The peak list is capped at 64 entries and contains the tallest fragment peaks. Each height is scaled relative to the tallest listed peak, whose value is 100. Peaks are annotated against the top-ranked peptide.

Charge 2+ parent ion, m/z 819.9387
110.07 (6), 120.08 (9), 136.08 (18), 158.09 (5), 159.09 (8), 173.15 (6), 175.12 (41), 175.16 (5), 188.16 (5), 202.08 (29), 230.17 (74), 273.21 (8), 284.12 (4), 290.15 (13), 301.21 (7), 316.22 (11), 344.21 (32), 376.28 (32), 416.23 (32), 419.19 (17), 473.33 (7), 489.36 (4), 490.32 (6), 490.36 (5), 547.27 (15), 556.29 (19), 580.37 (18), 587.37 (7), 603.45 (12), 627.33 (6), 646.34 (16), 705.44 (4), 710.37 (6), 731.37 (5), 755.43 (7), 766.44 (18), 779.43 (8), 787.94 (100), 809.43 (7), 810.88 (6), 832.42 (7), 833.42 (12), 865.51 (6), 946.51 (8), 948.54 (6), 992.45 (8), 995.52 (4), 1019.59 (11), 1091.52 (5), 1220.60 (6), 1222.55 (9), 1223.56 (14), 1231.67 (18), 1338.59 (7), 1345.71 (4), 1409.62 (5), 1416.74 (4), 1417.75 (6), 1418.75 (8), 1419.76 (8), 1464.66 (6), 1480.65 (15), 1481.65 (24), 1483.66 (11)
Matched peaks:
376.28	y1 +K(+229.16)
580.37	y3 +GF
766.44	y4 +W
865.51	y5 +V
344.21	b1 +(+229.16)-N
556.29	b3 +PD
627.33	b4 +A
995.52	y6-NH3
1019.59	y7-CH4SO
1231.67	y9-CH4SO
710.37	b5-CH4SO
809.43	b6-CH4SO
316.22	a1
787.94	parent-CH4SO^2+
120.08	immonium F
159.09	immonium W
230.17	tag ion
Candidate peptides:
* (+229.16)-NPDAM(+15.99)VWGFK(+229.16) | 0.99
PTMs: a TMT 6/10/11-plex tag on the N-terminus, oxidation on M5 and a TMT 6/10/11-plex tag on K10; Elemental formula: C70[13C]8H117N15[15N]2O19S; Explained intensity: 44%; Protein: DUF5074 domain-containing protein (EU348_12560, A0A411DNU2); Precursor neutral mass: 1637.863 Da; Order not fixed by the main ion series: P2-D3, G8-F9
Likely also present: (+229.16)-ADMVWLASDEDR, charge 2, m/z 818.89; its peaks: y1 175.12, y2 290.15, b2 416.23, y3 419.19, b3 547.27, b4 646.34, b5 832.42

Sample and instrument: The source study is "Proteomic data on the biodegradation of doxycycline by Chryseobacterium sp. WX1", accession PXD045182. Source organism: Chryseobacterium sp. P567. The digestion used trypsin. Fragmentation by HCD; spectra measured on Orbitrap Exploris 480.